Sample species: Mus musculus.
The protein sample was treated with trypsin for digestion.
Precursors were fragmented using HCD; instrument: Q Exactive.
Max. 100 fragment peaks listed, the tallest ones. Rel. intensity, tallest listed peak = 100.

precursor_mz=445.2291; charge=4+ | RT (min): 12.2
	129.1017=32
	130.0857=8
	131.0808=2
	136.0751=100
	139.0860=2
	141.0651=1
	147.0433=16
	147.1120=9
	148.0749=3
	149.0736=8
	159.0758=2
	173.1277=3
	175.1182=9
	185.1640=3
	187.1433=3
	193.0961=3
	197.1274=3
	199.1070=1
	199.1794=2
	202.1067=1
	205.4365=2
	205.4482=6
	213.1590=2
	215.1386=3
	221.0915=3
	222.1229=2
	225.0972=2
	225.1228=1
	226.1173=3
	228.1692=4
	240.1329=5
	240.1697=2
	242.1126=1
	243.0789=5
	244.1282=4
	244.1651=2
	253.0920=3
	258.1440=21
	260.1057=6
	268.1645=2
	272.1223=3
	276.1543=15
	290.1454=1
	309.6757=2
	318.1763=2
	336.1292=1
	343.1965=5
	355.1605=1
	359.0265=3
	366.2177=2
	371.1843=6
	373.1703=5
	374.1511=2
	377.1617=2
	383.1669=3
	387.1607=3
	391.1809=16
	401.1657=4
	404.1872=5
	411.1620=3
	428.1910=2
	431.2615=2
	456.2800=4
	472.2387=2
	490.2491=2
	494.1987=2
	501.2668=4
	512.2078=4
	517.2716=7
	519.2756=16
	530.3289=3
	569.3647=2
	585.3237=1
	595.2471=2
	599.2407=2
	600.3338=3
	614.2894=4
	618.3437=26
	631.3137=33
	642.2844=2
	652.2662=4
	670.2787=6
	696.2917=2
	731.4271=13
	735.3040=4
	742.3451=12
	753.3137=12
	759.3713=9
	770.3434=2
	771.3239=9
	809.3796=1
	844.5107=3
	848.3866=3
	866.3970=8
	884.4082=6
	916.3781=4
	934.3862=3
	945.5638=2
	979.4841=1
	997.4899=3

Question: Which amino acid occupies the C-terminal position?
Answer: K, lysine.

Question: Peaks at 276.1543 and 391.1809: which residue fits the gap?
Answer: Gap 115.0266: aspartate (D), residue mass 115.0269.

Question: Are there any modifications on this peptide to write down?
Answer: The answer is no.

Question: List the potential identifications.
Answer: {"YGTDHTSATLIVKDEK": "very high, 99%"}

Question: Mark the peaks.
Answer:
y1-H2O	129.1017
y1-NH3	130.0857
int GT-CO	131.0808
immonium Y	136.0751
int GT-H2O	141.0651
y1	147.1120
int GT	159.0758
int IV-CO	185.1640
int TL-CO	187.1433
a2	193.0961
int TL-H2O	197.1274
int IV	213.1590
int TL	215.1386
b2	221.0915
int DH-CO	225.0972
int VK	228.1692
int KD	244.1282
int DH	253.0920
y2-H2O	258.1440
y2	276.1543
y5 2+	309.6757
int VKD	343.1965
y6 2+	366.2177
y3-H2O	373.1703
y3-NH3	374.1511
y3	391.1809
int GTDH	411.1620
int IVKD	456.2800
int VKDE	472.2387
y4-H2O	501.2668
y4	519.2756
y5-H2O	600.3338
y5	618.3437
y6	731.4271
y7	844.5107
b9-H2O	916.3781
b9	934.3862
y8	945.5638

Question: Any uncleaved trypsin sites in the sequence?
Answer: Yes: after K13 (1 in all).

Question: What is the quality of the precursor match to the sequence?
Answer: The calculated value is m/z 445.2296, and the resulting error is -1.2 ppm.

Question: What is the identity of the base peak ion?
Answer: That's immonium Y at m/z 136.0751, in other words the immonium ion of tyrosine.